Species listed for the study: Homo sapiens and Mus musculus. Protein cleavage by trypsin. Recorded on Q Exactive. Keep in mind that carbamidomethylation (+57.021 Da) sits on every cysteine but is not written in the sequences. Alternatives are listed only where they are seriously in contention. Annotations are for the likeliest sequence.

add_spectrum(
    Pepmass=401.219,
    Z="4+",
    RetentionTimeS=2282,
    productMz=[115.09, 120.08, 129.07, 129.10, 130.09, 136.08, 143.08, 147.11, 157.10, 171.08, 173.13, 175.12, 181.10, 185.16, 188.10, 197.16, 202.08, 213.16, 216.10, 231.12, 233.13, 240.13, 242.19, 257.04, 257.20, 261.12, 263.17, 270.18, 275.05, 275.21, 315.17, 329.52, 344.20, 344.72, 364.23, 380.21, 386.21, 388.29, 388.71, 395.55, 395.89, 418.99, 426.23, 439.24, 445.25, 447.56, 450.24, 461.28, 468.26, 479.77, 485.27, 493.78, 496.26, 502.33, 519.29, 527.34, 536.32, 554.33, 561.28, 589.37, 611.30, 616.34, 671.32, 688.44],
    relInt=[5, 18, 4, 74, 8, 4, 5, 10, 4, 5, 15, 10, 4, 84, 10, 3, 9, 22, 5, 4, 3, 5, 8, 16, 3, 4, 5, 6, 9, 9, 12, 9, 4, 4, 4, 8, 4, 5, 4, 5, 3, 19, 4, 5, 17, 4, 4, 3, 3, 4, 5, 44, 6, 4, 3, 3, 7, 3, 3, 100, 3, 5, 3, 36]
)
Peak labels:
129.10: y(1)-H2O
130.09: y(1)-NH3
147.11: y(1)
257.20: y(2)-H2O
275.21: y(2)
315.17: internal SNI
344.72: y(6)^2
388.29: y(3)
502.33: y(4)
589.37: y(5)
688.44: y(6)
Best candidate: TQQQVEAEVSNIKK (good)
Monoisotopic mass: 1600.8420 Da; From protein: COP9 signalosome complex subunit 7b (Cops7b, Q8BV13); Position in protein: 205-218; Precursor neutral mass: 1600.847 Da; Order not shown by the fragments: T1-E8